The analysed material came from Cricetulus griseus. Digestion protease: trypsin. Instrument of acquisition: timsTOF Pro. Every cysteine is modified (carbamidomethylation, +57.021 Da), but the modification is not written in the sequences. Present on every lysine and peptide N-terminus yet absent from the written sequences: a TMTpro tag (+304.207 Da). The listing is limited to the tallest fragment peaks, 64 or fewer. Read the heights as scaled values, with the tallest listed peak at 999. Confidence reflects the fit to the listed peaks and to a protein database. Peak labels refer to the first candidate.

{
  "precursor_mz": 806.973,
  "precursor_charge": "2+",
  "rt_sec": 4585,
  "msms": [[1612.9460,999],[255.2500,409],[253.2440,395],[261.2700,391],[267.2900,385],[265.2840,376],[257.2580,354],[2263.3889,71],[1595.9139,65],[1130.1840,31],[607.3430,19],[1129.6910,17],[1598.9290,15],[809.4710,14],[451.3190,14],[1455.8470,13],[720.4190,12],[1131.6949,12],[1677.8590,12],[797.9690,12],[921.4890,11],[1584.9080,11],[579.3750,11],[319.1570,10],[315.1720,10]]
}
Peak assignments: {"451.3190": "y1", "579.3750": "y2", "607.3430": "b3", "720.4190": "b4", "921.4890": "b6", "797.9690": "precursor-H2O(2+)", "1612.9460": "precursor"}
Top hit: SSQLSNLQK, 0.70
Measured neutral mass: 1611.931 Da